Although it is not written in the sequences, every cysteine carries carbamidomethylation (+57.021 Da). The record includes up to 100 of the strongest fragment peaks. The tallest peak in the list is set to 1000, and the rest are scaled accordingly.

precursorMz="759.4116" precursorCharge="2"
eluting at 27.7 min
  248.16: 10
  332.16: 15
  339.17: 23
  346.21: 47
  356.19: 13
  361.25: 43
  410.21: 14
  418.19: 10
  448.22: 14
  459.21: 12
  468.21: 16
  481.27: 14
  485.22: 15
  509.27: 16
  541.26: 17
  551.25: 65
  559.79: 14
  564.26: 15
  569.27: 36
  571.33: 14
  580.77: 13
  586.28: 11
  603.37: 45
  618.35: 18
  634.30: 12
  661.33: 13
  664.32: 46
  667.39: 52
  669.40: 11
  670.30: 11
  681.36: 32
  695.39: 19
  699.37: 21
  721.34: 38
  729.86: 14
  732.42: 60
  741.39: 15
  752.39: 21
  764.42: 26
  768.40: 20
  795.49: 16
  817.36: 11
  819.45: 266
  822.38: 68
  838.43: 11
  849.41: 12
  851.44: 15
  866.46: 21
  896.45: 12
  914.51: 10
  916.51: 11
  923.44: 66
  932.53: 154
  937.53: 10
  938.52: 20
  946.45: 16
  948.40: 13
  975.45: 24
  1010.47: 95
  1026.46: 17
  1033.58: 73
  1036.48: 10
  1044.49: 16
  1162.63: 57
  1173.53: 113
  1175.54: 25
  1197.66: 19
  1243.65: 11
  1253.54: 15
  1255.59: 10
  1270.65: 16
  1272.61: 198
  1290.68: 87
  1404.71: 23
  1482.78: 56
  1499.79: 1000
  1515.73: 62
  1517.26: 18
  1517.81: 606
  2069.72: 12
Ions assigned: 248.16 is y2, 361.25 is y3, 603.37 is y5, 732.42 is y6, 819.45 is y7, 932.53 is y8, 1033.58 is y9, 1162.63 is y10, 1290.68 is y11, 695.39 is y12²⁺, 356.19 is b3, 586.28 is b5, 699.37 is b6, 1044.49 is b9, 1270.65 is b11, 914.51 is y8-H2O, 339.17 is b3-NH3, 468.21 is b4-NH3, 569.27 is b5-NH3, 681.36 is b6-H2O, 768.40 is b7-H2O, 1026.46 is b9-H2O, 1517.81 is parent, 459.21 is internal LSEE
Putative peptide: QVQETLSEEILTK
Confidence: very strong, 99%
Chemical formula: C65H112N16O25
Calculated mass: 1516.7985 Da
Backbone bonds with an ion: 11 of 12
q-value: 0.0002
Neutral mass: 1516.809 Da
Cleavage: one end was not made by the enzyme
Residues whose order the peaks leave open: T12-K13

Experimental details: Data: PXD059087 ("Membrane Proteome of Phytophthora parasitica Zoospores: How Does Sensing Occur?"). Sample species: Phytophthora nicotianae. Experimental condition: material: zoospore flagella membrane fraction; time: zoospore stage; medium: V8 liquid medium, then 2% water agar for 7 days, zoospores released in water; extract: membrane-enriched (Mem-PER), SDS-PAGE gel band in-gel tryptic digest. Protease used: trypsin. Mass spectrometer used: timsTOF Pro.